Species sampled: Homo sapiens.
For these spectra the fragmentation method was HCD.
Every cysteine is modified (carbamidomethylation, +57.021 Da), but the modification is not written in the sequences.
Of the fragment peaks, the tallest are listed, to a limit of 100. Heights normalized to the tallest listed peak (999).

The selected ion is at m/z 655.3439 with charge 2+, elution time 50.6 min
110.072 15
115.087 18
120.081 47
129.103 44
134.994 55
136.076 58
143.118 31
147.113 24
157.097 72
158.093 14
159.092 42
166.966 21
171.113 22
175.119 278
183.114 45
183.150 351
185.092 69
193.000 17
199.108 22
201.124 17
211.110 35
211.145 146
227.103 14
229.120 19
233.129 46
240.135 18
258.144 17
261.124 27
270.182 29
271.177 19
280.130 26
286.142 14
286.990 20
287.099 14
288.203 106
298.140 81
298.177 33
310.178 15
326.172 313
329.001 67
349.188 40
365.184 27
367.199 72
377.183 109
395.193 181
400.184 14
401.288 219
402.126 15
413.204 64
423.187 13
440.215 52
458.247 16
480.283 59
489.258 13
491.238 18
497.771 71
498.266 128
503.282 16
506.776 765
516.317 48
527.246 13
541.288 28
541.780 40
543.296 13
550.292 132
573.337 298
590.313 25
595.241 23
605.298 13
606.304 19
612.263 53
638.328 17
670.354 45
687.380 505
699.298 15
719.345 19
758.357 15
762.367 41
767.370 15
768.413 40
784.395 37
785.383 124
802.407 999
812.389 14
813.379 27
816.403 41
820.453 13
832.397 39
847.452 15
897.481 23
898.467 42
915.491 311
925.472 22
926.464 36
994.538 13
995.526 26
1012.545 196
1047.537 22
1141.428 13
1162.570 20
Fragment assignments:
ion	m/z
y1	175.119
y2	288.203
y3	401.288
y4	516.317
y5	573.337
y6	687.380
y7	802.407
y8	915.491
y8++	458.247
y9	1012.545
y9++	506.776
y10++	550.292
b2	211.110
b3	298.140
b4	395.193
y1-NH3	158.093
y2-NH3	271.177
y6-NH3	670.354
y7-H2O	784.395
y7-NH3	785.383
y8-H2O	897.481
y8-NH3	898.467
y9-H2O	994.538
y9-NH3	995.526
y9-H2O++	497.771
y9-NH3++	498.266
y10-H2O++	541.288
y10-NH3++	541.780
b3-H2O	280.130
b4-H2O	377.183
b6-H2O	605.298
a2	183.114
a4	367.199
int. SP-CO	157.097
int. PL-CO	183.150
int. SP	185.092
int. LD-CO	201.124
int. PL	211.145
int. LD	229.120
int. GDL	286.142
int. DNG	287.099
int. SPL	298.177
int. PLD	326.172
int. LDNG	400.184
int. DNGD	402.126
int. SPLD	413.204
int. PLDN	440.215
int. PLDNGD	612.263
First choice: (-17.03)-QVSPLDNGDLIR (high)
Mods: cyclisation to pyroglutamate on the N-terminus; Explained intensity: 82%; Backbone bonds with an ion: 10 of 11; Protein: Tyrosine-protein phosphatase non-receptor type 6 (PTPN6, P29350); Position in protein: 396-407; Protein's organism: Homo sapiens; Neutral mass: 1308.673 Da; Stretches of unproven order: Q1-V2